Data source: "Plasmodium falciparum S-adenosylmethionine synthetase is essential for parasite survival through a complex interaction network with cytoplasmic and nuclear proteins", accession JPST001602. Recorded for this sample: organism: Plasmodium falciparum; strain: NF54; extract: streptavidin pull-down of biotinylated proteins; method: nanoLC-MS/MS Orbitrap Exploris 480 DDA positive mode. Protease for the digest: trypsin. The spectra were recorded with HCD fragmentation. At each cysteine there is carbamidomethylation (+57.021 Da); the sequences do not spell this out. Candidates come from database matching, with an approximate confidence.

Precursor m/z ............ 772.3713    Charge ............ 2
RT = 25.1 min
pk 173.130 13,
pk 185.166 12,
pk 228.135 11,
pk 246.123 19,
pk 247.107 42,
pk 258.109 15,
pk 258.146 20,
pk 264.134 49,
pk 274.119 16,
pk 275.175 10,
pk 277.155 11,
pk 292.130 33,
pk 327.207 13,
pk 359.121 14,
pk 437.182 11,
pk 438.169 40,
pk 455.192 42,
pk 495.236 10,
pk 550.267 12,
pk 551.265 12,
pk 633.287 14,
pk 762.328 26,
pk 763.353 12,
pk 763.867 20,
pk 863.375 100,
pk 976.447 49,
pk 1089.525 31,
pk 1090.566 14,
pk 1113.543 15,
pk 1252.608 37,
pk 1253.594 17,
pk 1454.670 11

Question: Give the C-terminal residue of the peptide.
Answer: Lysine, written K.

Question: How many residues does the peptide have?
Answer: Its length is 12 residues.

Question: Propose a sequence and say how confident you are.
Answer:
#1 QYYLITENDEQK, probability 0.99

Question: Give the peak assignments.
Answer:
y2 275.175
y5 633.287
y6 762.328
y7 863.375
y8 976.447
y10 1252.608
b2 292.130
b3 455.192
y2-NH3 258.146
b2-H2O 274.119
b3-H2O 437.182
b3-NH3 438.169
b4-H2O 550.267
a2 264.134
precursor-H2O^2+ 763.353
internal-EQ 258.109
internal-YL 277.155
internal-END 359.121

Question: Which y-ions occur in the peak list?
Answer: y2, y5, y6, y7, y8 and y10.

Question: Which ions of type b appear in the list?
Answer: b2 and b3.

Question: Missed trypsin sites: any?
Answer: No missed cleavages.